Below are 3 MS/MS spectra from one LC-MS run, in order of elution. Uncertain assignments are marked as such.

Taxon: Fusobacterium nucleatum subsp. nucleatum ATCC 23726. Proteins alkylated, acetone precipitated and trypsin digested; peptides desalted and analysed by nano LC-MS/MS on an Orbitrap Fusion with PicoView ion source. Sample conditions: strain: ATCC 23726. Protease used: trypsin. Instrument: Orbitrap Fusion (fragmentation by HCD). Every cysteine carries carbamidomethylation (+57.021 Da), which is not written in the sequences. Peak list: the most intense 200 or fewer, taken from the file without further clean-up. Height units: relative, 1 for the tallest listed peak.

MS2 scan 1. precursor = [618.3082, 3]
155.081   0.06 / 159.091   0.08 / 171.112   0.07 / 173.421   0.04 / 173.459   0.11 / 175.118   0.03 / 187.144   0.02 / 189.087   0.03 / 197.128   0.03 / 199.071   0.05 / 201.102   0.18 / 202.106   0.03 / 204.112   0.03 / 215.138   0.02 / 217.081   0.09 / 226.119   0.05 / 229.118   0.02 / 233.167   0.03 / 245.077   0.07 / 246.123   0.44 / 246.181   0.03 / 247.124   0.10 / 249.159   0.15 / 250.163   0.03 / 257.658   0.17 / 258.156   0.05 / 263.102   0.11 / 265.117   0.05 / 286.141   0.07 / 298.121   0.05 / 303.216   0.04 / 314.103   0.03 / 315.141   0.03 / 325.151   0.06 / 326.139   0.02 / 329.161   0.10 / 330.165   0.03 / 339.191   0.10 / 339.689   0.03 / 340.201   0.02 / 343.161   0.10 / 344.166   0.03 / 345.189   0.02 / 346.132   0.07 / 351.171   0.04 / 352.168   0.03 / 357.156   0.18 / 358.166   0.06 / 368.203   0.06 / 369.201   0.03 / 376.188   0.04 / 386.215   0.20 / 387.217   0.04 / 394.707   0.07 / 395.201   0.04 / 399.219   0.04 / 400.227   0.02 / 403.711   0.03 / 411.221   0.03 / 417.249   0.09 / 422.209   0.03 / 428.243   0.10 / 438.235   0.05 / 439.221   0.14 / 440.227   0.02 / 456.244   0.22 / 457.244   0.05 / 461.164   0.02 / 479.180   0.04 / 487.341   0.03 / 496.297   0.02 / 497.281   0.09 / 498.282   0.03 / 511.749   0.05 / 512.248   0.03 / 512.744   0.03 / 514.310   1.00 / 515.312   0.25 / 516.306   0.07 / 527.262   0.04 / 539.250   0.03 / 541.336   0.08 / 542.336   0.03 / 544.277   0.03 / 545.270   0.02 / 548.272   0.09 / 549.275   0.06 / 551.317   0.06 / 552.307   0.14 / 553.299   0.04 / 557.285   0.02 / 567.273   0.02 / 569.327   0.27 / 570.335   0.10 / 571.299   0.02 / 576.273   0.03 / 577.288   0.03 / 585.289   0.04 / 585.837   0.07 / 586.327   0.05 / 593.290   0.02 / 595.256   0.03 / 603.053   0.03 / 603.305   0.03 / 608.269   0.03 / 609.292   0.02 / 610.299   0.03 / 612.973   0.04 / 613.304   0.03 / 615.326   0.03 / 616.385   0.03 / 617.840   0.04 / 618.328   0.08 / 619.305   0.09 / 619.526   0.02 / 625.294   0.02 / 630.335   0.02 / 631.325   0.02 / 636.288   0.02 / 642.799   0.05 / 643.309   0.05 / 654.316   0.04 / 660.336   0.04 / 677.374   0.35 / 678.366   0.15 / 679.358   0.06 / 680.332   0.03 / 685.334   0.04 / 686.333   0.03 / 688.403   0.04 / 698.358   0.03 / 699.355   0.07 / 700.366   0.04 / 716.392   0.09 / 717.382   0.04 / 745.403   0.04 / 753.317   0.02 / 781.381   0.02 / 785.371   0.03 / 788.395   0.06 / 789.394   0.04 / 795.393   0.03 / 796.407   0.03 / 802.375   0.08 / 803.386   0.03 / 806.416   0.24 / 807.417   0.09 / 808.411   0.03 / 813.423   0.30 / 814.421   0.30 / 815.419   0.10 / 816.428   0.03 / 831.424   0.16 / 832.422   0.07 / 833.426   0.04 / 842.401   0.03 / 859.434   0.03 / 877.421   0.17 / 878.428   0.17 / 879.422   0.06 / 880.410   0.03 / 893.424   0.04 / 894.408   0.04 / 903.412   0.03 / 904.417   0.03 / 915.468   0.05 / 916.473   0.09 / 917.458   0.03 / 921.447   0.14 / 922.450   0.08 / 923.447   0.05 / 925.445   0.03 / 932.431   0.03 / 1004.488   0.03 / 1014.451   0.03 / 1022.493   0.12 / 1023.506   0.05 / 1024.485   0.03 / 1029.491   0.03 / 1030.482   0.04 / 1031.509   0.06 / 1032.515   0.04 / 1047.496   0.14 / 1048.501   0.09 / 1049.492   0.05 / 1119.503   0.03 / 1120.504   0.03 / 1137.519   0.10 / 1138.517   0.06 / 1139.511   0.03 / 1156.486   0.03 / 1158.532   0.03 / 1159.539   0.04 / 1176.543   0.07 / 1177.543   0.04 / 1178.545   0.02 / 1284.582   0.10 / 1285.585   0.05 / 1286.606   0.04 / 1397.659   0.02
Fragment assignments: none
Peptide call: unknown

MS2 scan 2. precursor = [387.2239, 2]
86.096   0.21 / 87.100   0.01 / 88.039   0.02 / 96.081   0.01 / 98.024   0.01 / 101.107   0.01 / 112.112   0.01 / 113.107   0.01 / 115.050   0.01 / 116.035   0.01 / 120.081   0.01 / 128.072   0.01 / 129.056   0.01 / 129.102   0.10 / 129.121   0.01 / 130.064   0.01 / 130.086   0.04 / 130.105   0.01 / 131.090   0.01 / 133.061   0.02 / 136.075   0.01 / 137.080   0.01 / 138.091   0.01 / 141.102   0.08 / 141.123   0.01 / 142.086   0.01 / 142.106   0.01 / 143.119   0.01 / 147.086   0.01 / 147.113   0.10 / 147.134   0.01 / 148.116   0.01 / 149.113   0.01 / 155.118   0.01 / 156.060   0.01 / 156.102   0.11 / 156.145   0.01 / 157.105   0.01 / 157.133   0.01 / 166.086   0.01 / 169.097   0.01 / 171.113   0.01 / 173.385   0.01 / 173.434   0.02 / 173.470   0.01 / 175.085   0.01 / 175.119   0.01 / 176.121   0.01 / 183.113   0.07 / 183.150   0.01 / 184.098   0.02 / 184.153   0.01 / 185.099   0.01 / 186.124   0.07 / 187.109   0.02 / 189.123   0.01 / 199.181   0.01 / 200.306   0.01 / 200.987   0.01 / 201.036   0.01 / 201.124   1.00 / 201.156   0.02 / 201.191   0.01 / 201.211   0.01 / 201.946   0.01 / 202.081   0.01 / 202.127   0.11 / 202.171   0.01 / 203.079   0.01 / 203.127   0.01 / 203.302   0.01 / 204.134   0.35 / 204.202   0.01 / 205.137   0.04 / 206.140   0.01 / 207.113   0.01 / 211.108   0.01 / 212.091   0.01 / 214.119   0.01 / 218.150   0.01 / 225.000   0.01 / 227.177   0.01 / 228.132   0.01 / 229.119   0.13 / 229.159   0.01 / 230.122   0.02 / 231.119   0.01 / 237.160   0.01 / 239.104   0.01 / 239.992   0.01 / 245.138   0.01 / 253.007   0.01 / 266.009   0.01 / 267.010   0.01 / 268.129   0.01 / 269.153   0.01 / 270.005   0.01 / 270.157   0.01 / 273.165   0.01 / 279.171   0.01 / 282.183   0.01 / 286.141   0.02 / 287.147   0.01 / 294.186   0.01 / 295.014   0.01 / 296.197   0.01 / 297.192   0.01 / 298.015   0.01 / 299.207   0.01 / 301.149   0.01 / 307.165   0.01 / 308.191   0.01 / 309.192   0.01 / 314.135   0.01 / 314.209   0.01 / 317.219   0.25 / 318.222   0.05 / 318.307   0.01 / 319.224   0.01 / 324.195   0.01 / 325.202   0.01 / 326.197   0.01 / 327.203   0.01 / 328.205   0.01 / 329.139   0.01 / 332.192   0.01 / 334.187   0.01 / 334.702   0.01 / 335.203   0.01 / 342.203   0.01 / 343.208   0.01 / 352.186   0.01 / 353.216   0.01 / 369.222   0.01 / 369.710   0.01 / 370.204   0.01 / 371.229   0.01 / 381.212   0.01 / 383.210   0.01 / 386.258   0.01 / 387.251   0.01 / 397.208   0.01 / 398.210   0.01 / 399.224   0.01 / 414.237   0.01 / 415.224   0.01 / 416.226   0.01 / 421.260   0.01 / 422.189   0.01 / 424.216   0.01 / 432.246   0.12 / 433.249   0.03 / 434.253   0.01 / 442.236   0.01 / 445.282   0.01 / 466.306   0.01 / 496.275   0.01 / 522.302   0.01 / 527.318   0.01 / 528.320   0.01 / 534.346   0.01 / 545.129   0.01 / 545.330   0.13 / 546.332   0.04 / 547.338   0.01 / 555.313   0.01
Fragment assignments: 201.124: a2, 204.134: y2, 317.219: y3, 86.096: imm(L/I), 545.330: y5, 229.119: b2, 432.246: y4, 129.102: y1-H2O, 147.113: y1, 186.124: y2-H2O, 318.222: y3 13C, 546.332: y5 13C, 130.086: y1-NH3, 205.137: y2 13C, 433.249: y4 13C, 88.039: a1, 286.141: DLG internal, 230.122: b2 13C, 187.109: y2-NH3, 342.203: b3, 415.224: y4-NH3, 87.100: imm(L/I) 13C, 414.237: y4-H2O, 527.318: y5-H2O, 171.113: LG internal, 399.224: LDLG internal, 199.181: IL-CO internal, 101.107: imm(K), 148.116: y1 13C, 547.338: y5 13C2, 299.207: y3-H2O, 324.195: b3-H2O, 319.224: y3 13C2, 211.108: b2-H2O, 434.253: y4 13C2, 528.320: y5-H2O 13C, 206.140: y2 13C2, 314.209: a3, 343.208: b3 13C, 131.090: y1-NH3 13C, 416.226: y4-NH3 13C, 287.147: DLG internal 13C, 227.177: IL internal, 143.119: LG-CO internal, 273.165: y5^2
Peptide call: DILDLGK [85%]

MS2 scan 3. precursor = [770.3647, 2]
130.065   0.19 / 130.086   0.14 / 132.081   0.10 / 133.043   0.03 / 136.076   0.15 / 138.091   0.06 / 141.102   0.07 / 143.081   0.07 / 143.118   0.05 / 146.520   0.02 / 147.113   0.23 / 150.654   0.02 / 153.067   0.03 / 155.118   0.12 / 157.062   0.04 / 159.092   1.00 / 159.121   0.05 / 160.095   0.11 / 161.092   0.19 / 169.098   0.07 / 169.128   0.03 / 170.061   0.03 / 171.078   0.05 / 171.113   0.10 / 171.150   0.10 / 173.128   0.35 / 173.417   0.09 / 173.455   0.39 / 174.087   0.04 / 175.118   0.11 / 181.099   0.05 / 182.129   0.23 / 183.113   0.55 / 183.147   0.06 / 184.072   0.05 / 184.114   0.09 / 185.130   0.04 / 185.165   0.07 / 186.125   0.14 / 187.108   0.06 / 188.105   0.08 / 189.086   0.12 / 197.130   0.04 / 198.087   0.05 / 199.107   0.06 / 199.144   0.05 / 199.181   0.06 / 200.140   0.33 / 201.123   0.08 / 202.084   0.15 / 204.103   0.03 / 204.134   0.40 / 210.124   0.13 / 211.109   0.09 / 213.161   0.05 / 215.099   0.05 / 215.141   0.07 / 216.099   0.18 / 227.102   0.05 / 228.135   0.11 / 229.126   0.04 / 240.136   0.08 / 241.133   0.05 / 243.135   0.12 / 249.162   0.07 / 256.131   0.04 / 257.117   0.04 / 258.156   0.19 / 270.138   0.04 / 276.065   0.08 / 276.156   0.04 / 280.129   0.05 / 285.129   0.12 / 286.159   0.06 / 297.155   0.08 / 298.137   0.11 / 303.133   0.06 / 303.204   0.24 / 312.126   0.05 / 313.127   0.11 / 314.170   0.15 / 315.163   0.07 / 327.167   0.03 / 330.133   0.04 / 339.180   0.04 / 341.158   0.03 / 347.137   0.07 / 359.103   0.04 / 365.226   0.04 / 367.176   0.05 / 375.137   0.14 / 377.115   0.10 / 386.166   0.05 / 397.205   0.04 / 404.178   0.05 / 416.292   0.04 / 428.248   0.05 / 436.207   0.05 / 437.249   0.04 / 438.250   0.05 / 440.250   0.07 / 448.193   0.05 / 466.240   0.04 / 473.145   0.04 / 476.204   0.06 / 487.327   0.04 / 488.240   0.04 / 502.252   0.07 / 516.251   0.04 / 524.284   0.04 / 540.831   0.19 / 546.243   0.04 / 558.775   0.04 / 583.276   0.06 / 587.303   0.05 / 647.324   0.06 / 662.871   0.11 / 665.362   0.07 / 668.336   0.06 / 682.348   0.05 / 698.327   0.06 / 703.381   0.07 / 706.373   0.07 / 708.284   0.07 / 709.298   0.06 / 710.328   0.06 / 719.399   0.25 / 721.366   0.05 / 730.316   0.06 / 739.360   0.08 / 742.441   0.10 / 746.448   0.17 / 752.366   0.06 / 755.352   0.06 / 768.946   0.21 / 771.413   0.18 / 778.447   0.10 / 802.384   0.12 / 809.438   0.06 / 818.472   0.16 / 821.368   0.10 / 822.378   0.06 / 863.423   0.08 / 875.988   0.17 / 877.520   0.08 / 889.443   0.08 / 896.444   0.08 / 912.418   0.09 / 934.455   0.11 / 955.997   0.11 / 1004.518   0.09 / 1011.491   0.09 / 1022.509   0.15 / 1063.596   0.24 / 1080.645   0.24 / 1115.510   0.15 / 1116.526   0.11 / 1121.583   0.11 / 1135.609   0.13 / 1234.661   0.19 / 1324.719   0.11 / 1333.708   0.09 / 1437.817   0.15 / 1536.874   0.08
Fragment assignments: none
Peptide call: unassigned